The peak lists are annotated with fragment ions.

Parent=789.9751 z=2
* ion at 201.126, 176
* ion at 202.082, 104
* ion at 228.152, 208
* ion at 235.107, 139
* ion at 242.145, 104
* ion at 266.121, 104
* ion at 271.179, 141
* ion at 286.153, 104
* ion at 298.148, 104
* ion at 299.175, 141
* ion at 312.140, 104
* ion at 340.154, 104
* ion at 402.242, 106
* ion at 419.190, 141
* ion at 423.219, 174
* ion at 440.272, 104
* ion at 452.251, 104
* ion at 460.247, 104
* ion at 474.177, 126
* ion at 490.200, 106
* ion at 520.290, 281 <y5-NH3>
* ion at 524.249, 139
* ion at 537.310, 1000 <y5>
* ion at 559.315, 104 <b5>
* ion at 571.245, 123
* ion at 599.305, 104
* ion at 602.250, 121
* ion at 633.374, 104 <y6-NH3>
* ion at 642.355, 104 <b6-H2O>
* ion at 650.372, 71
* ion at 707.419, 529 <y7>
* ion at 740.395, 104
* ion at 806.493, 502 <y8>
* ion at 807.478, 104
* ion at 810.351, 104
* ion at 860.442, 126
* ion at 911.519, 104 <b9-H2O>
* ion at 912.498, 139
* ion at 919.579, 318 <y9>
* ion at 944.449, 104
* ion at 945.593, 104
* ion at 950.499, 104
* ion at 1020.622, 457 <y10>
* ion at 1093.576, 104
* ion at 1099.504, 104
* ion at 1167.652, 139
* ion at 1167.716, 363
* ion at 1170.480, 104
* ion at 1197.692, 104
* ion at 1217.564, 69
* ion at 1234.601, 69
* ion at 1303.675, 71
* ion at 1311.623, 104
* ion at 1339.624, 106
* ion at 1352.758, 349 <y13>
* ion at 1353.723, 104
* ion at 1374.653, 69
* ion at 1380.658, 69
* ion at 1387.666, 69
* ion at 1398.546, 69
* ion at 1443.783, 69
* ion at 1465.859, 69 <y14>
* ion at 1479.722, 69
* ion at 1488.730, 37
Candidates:
* ILGQFTLVGIPPAPR, confident, 99%
Calculated monoisotopic mass: 1577.9293 Da; Error: +4.0 ppm; Bond coverage: 7 of 14; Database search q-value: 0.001

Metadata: The sample under study is from Oncorhynchus mykiss. Sample conditions: material: posterior intestinal mucosa; treatment: Yersinia ruckeri biotype 1 (CSF007-82) bath exposure; time: 3 days post exposure; extract: FASP tryptic digest. The proteins had been digested by trypsin. Data were collected on TripleTOF 5600.